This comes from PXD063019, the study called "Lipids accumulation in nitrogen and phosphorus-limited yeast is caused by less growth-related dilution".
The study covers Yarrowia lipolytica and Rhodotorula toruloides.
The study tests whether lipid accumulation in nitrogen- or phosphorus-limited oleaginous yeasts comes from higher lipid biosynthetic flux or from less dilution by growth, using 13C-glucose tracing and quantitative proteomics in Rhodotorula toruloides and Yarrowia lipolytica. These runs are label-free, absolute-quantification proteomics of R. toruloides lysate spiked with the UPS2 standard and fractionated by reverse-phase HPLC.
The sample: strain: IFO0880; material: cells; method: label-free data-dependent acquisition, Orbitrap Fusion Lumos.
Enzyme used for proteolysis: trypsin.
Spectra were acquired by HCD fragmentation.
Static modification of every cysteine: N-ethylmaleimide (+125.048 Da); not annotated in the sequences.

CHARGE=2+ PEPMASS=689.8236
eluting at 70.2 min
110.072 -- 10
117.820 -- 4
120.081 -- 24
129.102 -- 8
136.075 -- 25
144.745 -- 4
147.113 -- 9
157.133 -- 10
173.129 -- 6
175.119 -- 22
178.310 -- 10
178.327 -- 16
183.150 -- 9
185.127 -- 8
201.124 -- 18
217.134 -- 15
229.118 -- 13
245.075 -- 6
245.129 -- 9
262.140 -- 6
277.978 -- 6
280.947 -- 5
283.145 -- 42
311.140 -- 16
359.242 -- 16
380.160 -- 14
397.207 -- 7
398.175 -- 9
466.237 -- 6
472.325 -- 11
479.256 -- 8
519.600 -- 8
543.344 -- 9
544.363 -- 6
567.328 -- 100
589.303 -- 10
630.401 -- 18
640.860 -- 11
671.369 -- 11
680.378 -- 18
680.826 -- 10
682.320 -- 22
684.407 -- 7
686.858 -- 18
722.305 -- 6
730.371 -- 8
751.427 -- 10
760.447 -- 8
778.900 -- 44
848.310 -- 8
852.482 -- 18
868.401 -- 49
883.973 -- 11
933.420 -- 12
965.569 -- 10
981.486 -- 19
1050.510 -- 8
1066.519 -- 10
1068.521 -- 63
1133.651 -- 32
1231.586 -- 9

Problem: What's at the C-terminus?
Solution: Residue: arginine (R).

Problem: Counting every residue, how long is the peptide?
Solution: 11 amino acid residues.

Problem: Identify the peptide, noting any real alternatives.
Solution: FYSLWDTGYAR (confidence 0.99)

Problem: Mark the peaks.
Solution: imm F = 120.081 | imm Y = 136.075 | y1 = 175.119 | a2 = 283.145 | b2 = 311.140 | b3-H2O = 380.160 | b3 = 398.175 | y4 = 466.237 | precursor-H2O++ = 680.826 | y6 = 682.320 | y7 = 868.401 | y8 = 981.486 | y9-H2O = 1050.510 | y9 = 1068.521 | y10 = 1231.586